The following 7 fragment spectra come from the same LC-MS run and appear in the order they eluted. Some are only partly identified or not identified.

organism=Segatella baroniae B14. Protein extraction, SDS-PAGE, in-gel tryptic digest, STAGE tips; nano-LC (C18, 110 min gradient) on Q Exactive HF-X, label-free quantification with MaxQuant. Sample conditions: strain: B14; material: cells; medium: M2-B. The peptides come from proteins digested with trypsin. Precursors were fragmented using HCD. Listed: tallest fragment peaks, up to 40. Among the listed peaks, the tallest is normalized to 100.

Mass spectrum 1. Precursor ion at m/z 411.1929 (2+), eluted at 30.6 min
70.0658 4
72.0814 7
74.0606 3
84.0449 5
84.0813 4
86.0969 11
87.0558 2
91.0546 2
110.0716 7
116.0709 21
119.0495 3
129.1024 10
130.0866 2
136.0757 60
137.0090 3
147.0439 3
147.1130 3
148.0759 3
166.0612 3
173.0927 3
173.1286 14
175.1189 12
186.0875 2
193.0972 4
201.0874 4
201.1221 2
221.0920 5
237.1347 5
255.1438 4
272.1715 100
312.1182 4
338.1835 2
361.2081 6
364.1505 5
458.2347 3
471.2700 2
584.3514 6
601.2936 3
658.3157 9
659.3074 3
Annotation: 175.1189 [y1], 272.1715 [y2], 255.1438 [y2-NH3], 74.0606 [a1], 70.0658 [Imm-P], 84.0449 [Imm-E-H2O]
Likeliest peptide: TEGDFPR
ID confidence: 70%
Observed mass: 820.371 Da

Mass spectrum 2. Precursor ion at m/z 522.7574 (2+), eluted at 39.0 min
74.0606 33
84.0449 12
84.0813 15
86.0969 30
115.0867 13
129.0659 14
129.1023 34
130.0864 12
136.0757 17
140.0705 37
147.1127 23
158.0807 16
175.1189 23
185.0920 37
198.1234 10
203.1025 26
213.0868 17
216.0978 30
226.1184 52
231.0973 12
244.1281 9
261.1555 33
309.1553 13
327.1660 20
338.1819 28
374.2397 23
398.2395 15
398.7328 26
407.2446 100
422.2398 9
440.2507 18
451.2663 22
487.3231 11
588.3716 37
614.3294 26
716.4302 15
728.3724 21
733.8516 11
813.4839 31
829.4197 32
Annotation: 175.1189 [y1], 338.1819 [y2], 451.2663 [y3], 614.3294 [y4], 728.3724 [y5], 829.4197 [y6], 216.0978 [b2], 74.0606 [a1], 86.0969 [Imm-L/I], 136.0757 [Imm-Y]
Likeliest peptide: TNTNYIYR
ID confidence: 99%
Molecular formula: C46H69N13O15
Error: -3.2 ppm
Backbone bonds with an ion: 6 of 7
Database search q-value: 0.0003
Observed mass: 1043.500 Da
Order not fixed by the main ion series: T1-N2

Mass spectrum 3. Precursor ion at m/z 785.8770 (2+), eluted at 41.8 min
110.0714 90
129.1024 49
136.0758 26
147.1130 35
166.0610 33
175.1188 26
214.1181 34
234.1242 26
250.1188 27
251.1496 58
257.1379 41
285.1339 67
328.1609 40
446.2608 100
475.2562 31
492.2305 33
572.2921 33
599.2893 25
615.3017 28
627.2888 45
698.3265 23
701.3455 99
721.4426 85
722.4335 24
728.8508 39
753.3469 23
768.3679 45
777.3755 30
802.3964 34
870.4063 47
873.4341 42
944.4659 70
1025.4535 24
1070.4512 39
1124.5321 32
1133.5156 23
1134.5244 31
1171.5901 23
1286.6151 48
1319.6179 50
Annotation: 147.1130 [y1], 475.2562 [y4], 701.3455 [y6], 802.3964 [y7], 873.4341 [y8], 944.4659 [y9], 1171.5901 [y11], 1286.6151 [y12], 285.1339 [b2], 627.2888 [b5], 698.3265 [b6], 870.4063 [b8], 129.1024 [y1-H2O], 257.1379 [a2], 599.2893 [a5], 777.3755 [prec-NH3 2+], 110.0714 [Imm-H]
Likeliest peptide: HFDNIAATPEAQEK
ID confidence: 99%
Molecular formula: C68H103N19O24
Error: -1.8 ppm
Backbone bonds with an ion: 8 of 13
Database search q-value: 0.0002
Observed mass: 1569.739 Da
Order not fixed by the main ion series: H1-F2, N4-I5, P9-E10, A11-E13

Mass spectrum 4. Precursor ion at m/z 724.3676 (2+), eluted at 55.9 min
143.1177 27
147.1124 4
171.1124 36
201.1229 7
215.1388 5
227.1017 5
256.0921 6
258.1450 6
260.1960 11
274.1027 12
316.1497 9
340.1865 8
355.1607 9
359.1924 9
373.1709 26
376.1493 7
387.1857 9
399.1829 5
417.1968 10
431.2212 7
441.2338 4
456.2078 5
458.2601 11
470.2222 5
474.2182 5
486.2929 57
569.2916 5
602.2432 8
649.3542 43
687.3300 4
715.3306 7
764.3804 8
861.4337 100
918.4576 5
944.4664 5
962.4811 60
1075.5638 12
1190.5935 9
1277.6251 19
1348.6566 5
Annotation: 147.1124 [y1], 260.1960 [y2], 486.2929 [y4], 649.3542 [y5], 764.3804 [y6], 861.4337 [y7], 431.2212 [y7 2+], 962.4811 [y8], 1075.5638 [y9], 1190.5935 [y10], 1277.6251 [y11], 1348.6566 [y12], 171.1124 [b2], 258.1450 [b3], 373.1709 [b4], 944.4664 [y8-H2O], 355.1607 [b4-H2O], 569.2916 [b6-H2O], 143.1177 [a2], 215.1388 [IT internal], 227.1017 [PE internal], 256.0921 [ASD-H2O internal], 274.1027 [ASD internal], 316.1497 [SDI internal], 340.1865 [PEL internal], 376.1493 [PDY internal], 387.1857 [ASDI internal], 417.1968 [SDIT internal], 602.2432 [PDYPE internal], 715.3306 [PDYPEL internal]
Likeliest peptide: VASDITPDYPELK
ID confidence: 99%
Molecular formula: C65H102N14O23
Error: -2.5 ppm
Backbone bonds with an ion: 11 of 12
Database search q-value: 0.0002
Observed mass: 1446.721 Da
Order not fixed by the main ion series: P10-E11

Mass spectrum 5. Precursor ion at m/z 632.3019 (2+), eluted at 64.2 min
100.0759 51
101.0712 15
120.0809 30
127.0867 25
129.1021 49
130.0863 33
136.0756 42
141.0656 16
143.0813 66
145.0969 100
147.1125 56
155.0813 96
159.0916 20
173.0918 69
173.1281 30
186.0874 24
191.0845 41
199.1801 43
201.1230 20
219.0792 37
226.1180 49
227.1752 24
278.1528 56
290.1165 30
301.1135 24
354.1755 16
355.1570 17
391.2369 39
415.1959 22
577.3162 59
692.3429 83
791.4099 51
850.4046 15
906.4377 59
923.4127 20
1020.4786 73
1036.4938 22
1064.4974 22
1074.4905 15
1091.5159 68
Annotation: 147.1125 [y1], 278.1528 [y2], 391.2369 [y3], 577.3162 [y4], 692.3429 [y5], 791.4099 [y6], 906.4377 [y7], 1020.4786 [y8], 1091.5159 [y9], 173.0918 [b2], 129.1021 [y1-H2O], 130.0863 [y1-NH3], 1074.4905 [y9-NH3], 155.0813 [b2-H2O], 226.1180 [b3-H2O], 145.0969 [a2], 186.0874 [AN internal], 301.1135 [AND internal], 415.1959 [DWL internal], 159.0916 [Imm-W]
Likeliest peptide: ATANDVDWLMK
ID confidence: 99%
Molecular formula: C55H86N14O18S
Error: -5.8 ppm
Backbone bonds with an ion: 9 of 10
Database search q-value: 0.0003
Observed mass: 1262.589 Da
Order not fixed by the main ion series: A1-T2

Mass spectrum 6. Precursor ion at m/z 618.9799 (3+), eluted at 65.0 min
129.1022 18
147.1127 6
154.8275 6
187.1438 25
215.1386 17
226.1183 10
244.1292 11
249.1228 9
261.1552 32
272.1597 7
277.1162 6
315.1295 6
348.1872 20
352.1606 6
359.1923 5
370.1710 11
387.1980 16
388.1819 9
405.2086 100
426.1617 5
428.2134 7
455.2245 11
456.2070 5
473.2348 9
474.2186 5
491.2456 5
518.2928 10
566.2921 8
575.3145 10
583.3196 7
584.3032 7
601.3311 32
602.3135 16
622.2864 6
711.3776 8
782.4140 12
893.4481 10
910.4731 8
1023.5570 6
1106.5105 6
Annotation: 147.1127 [y1], 711.3776 [y6], 782.4140 [y7], 910.4731 [y8], 1023.5570 [y9], 277.1162 [b2], 129.1022 [y1-H2O], 893.4481 [y8-NH3], 249.1228 [a2]
Likeliest peptide: FEQDAQLIQAALNEHK
ID confidence: 90%
Molecular formula: C81H127N23O27
Error: -5.0 ppm
Backbone bonds with an ion: 6 of 15
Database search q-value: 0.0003
Observed mass: 1853.918 Da
Order not fixed by the main ion series: F1-E2, Q3-L7, A11-H15

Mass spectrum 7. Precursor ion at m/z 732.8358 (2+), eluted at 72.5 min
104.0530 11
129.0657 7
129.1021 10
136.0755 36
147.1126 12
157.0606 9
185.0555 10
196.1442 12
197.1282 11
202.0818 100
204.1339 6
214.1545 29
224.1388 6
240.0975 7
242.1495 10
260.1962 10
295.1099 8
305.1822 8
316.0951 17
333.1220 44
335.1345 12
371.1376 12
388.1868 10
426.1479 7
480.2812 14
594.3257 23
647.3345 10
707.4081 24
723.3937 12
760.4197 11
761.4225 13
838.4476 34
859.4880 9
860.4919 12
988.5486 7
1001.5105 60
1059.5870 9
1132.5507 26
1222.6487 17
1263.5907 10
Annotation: 147.1126 [y1], 260.1962 [y2], 480.2812 [y4], 594.3257 [y5], 707.4081 [y6], 838.4476 [y7], 1001.5105 [y8], 1132.5507 [y9], 1263.5907 [y10], 202.0818 [b2], 333.1220 [b3], 129.1021 [y1-H2O], 185.0555 [b2-NH3], 316.0951 [b3-NH3], 295.1099 [MY internal], 335.1345 [NGY internal], 426.1479 [MMY internal], 104.0530 [Imm-M], 136.0755 [Imm-Y]
Likeliest peptide: SNMMYMINGYIK
ID confidence: 99%
Molecular formula: C64H101N15O18S3
Error: -2.8 ppm
Backbone bonds with an ion: 9 of 11
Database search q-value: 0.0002
Observed mass: 1463.657 Da
Order not fixed by the main ion series: S1-N2, G9-Y10
Apparently also in the isolation window: QIYAQVINDLTGK [z=2] - 204.1339 [y2], 242.1495 [b2], 305.1822 [y3], 647.3345 [y6], 760.4197 [y7], 859.4880 [y8]